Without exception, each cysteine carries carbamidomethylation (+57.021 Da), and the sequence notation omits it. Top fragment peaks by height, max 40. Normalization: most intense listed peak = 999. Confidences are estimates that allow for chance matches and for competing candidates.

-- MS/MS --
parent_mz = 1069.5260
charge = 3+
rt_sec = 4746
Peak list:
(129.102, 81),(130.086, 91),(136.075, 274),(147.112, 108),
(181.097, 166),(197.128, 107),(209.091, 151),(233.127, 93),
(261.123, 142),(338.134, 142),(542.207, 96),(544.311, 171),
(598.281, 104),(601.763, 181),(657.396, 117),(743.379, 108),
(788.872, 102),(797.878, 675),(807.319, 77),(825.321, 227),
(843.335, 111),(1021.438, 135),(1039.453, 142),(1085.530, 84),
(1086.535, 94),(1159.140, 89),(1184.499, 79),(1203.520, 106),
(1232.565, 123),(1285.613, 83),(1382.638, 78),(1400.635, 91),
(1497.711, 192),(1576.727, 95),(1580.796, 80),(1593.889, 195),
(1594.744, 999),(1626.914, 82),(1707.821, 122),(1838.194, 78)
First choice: (ac)-SPEEGAETPVYLALLPPDAEGPHGQFVSEK
Confidence: strong
Mods: acetylation on the N-terminus; Mass error: +3.3 ppm; Share of listed intensity explained: 71%; Cleavages seen: 9 of 29; From protein: Carbonyl reductase [NADPH] 1 (CBR1, P16152); Protein positions: 243-272; Order taken from the database: S1-G5, A6-T8, P9-V10, Y11-L14, A19-E20, G21-E29
Fragment matches:
129.102	y_1-H2O
130.086	y_1-NH3
136.075	Y immonium
147.112	y_1
197.128	int PV
209.091	b_2-H2O
338.134	b_3-H2O
542.207	b_5
544.311	int PVYLA
657.396	int PVYLAL
788.872	y_15-H2O²⁺
797.878	y_15²⁺
825.321	b_8-H2O
843.335	b_8
1021.438	b_10-H2O
1039.453	b_10
1085.530	y_10
1086.535	y_10 13C
1184.499	b_11-H2O
1285.613	y_12
1382.638	y_13-H2O
1400.635	y_13
1576.727	y_15-H2O
1594.744	y_15
1707.821	y_16

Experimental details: Derived from Homo sapiens. Sample details: clinical group: histologically normal; time: adult; material: ovary; extract: SDS-PAGE gel protein fractionation; method: gel fractionation, LTQ Orbitrap Elite; fraction: 20. The enzyme used for digestion was trypsin. Precursor fragmentation: HCD.